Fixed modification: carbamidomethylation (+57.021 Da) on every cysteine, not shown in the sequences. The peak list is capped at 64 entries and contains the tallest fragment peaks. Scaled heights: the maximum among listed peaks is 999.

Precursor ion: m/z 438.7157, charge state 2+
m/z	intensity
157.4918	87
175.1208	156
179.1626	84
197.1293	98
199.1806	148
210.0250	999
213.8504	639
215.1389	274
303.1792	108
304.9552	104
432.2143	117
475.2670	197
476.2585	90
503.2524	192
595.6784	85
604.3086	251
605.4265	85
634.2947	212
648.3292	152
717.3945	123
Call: ELMAEQR [firm]
Monoisotopic mass: 875.4171 Da
Error: -0.3 ppm
Share of listed intensity explained: 25%
Cleavages seen: 5 of 6
Source protein: Alanine--tRNA ligase (alaS, P9WFW7)
Location: 428-434
Observed mass: 875.417 Da
Order not shown by the fragments: E1-L2
Explained peaks:
157.4918	87	?
175.1208	156	y1
179.1626	84	?
197.1293	98	?
199.1806	148	?
210.0250	999	?
213.8504	639	?
215.1389	274	a2
303.1792	108	y2
304.9552	104	?
432.2143	117	y3
475.2670	197	?
476.2585	90	?
503.2524	192	y4
595.6784	85	?
604.3086	251	?
605.4265	85	?
634.2947	212	y5
648.3292	152	?
717.3945	123	?

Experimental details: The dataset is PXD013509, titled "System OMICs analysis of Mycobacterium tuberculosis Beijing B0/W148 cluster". The biological source of the sample is Mycobacterium tuberculosis. Digestion: trypsin. These spectra were measured on Q Exactive.